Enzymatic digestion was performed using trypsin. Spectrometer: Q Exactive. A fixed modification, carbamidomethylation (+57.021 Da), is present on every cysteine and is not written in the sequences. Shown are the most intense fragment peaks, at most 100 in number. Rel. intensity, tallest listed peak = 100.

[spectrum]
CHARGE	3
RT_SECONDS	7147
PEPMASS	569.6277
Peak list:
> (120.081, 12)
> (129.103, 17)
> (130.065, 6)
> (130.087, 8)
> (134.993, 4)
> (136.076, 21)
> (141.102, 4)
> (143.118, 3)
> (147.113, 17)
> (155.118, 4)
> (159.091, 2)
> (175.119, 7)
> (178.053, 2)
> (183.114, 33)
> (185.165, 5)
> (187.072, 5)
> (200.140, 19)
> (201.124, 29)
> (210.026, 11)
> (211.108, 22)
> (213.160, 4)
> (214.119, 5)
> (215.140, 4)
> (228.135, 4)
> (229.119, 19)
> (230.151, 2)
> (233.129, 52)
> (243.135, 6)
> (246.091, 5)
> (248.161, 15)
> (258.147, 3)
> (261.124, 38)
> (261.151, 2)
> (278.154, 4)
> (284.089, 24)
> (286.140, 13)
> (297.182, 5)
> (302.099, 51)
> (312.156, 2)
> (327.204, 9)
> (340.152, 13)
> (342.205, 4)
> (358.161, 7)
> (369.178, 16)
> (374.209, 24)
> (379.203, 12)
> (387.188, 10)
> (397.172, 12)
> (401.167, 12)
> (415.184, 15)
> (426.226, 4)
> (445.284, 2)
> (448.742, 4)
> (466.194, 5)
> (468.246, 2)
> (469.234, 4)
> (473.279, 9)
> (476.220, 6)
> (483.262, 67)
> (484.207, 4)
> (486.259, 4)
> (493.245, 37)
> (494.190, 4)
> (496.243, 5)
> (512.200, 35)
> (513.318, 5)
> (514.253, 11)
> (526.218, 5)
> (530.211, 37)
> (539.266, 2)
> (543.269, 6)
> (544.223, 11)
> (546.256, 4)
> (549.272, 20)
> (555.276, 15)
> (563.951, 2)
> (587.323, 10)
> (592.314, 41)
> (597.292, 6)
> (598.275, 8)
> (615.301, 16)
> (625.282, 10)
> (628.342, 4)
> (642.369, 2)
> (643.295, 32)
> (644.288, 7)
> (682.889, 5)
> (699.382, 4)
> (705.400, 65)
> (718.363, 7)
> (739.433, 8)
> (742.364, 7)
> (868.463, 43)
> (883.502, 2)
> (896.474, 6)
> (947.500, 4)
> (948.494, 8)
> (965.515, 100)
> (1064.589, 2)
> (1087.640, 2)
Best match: EVEGDIVPYLVNMTK
Confidence: 99%
Modified residues: none | Chemical formula: C76H123N17O25S | Calculated mass: 1705.8597 Da | Error: +0.9 ppm | Backbone bonds with an ion: 13 of 14 | Observed mass: 1705.861 Da | Order taken from the database: E1-V2
Labelled peaks: y1 (147.113), y2 (248.161), y3 (379.203), y4 (493.245), y5 (592.314), y6 (705.400), y7 (868.463), y8 (965.515), y8(2+) (483.262), y9 (1064.589), b2 (229.119), b3 (358.161), b4 (415.184), b5 (530.211), b6 (643.295), b7 (742.364), y1-18 (129.103), y1-17 (130.087), y2-18 (230.151), y4-17 (476.220), y7-17(2+) (426.226), y8-18 (947.500), y8-17 (948.494), b2-18 (211.108), b3-18 (340.152), b4-18 (397.172), b5-18 (512.200), b6-18 (625.282), a2 (201.124), a4 (387.188), a6 (615.301), prec-17(3+) (563.951), int(IV-28) (185.165), int(EG) (187.072), int(IV) (213.160), int(VN) (214.119), int(PY-28) (233.129), int(NM) (246.091), int(PY) (261.124), int(EGD-18) (284.089), int(VEG) (286.140), int(EGD) (302.099), int(LVN) (327.204), int(PYL) (374.209), int(VEGD) (401.167), int(IVPY) (473.279), int(PYLVN) (587.323), int(PYLVNM) (718.363), imm(Y) (136.076)